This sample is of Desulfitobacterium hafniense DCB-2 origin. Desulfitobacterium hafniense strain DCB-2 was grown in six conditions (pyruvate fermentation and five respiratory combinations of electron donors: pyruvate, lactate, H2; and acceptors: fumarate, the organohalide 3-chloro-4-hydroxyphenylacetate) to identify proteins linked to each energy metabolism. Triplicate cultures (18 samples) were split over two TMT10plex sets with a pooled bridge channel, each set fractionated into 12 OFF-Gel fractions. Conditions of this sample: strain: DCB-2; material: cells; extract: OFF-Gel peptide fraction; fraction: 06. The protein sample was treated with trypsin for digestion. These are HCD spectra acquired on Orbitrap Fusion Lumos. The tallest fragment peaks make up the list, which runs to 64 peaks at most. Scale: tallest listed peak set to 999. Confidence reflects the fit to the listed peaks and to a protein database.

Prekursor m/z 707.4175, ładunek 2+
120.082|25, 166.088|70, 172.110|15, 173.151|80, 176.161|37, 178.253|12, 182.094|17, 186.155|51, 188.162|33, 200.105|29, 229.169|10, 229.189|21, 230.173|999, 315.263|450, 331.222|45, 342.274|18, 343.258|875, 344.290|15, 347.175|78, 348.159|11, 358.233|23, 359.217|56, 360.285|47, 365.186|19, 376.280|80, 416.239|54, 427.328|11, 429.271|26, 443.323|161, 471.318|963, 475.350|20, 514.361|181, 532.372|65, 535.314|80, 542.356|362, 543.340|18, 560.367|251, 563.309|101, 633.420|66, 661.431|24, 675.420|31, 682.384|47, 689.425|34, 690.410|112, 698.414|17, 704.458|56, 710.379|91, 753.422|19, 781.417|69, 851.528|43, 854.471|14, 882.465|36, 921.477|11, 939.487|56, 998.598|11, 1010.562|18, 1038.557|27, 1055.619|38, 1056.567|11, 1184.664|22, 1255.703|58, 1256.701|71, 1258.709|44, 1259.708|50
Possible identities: {"[TMT6plex]-EGFFATGVK[TMT6plex]": 0.99}
Mods: a TMT 6/10/11-plex tag on the N-terminus and a TMT 6/10/11-plex tag on K9 | Formula: C61[13C]8H106N12[15N]2O17 | Explained intensity: 36% | Protein: Ribonucleoside-diphosphate reductase (Dhaf_0267, B8G0R6) | Position in protein: 322-330
What each peak is: 376.280 y1, 475.350 y2, 532.372 y3, 633.420 y4, 704.458 y5, 851.528 y6, 998.598 y7, 1055.619 y8, 359.217 b1, 416.239 b2, 563.309 b3, 710.379 b4, 781.417 b5, 882.465 b6, 939.487 b7, 1038.557 b8, 514.361 y3-H2O, 921.477 b7-H2O, 331.222 a1, 535.314 a3, 682.384 a4, 753.422 a5, 854.471 a6, 1010.562 a8, 698.414 parent-H2O^2, 120.082 F immonium, 230.173 intact tag